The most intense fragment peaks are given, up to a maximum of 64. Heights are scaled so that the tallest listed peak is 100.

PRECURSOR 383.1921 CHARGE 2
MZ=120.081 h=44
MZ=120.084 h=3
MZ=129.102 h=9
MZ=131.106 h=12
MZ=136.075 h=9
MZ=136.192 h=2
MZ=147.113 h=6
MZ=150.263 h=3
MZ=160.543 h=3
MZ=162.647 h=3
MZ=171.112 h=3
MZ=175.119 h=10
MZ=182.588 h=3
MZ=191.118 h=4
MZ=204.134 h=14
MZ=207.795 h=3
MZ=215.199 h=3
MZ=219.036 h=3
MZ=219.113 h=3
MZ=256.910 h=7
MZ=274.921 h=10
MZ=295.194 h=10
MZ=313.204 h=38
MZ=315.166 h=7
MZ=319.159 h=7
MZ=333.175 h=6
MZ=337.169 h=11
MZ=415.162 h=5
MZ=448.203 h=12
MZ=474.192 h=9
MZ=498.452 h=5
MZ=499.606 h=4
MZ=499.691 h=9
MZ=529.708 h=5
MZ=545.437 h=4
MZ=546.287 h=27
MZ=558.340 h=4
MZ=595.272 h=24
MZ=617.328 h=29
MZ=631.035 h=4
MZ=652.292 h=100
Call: LGFDEGK
Confidence in the match: confident
Also possible: none found
Mods: none | Elemental formula: C34H52N8O12 | Monoisotopic mass: 764.3705 Da | Measured neutral mass: 764.370 Da | Order not shown by the fragments: none
Fragment matches:
mz,ion
652.292,y6
120.081,immonium F
595.272,y5
204.134,y2
448.203,y4
129.102,y1-H2O
315.166,y3-H2O
147.113,y1
333.175,y3
171.112,b2

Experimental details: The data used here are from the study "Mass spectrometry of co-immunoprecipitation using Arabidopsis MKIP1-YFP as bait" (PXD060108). Organism(s): Arabidopsis thaliana. Experimental condition: strain: Col-0; extract: anti-YFP co-immunoprecipitate. The peptides result from digestion with trypsin. The instrument used was Q Exactive. The peak lists were processed by MaxQuant, which moves fragments of known charge to their 1+ m/z.